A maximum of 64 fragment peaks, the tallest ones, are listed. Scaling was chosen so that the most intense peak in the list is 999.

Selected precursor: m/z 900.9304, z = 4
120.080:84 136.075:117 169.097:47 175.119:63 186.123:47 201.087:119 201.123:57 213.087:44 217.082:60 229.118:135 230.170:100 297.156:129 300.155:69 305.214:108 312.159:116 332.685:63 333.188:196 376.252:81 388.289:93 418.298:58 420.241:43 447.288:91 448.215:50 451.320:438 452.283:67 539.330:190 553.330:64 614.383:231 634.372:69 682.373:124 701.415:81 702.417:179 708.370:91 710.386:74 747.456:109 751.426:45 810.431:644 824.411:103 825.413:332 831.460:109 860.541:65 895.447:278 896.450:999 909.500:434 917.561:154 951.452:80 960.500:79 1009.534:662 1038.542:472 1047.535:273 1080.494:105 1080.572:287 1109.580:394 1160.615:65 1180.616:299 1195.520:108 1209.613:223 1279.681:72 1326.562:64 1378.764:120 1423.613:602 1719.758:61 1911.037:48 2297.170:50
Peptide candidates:
* (tmtpro)-FTEQVEAAVEALSSDPAQPMDENEFIDASR | 99%
Modifications: a TMTpro tag on the N-terminus; Elemental formula: C148[13C]7H239N37[15N]2O57S; Calculated mass: 3599.6898 Da; Bond coverage: 19 of 29; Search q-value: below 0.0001; Species: Mus musculus; Precursor neutral mass: 3599.692 Da
Interpreted peaks: 810.431 (b4) | 1423.613 (y12) | 1038.542 (b6) | 909.500 (b5) | 1109.580 (b7) | 1180.616 (b8) | 333.188 (y3) | 297.156 (int. PAQ) | 682.373 (b3) | 1195.520 (y10) | 305.214 (whole tag) | 1080.494 (y9) | 708.370 (y6) | 120.080 (immonium F) | 951.452 (y8) | 1279.681 (b9) | 300.155 (int. VEA) | 452.283 (b1) | 1326.562 (y11) | 553.330 (b2) | 175.119 (y1) | 1719.758 (y15) | 448.215 (y4)

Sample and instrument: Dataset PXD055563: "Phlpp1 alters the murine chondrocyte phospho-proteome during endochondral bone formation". Sample organism: Mus musculus. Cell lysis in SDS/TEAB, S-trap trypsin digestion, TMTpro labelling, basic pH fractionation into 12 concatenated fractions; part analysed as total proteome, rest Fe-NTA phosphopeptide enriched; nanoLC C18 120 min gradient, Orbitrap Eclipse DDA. The protease used was trypsin.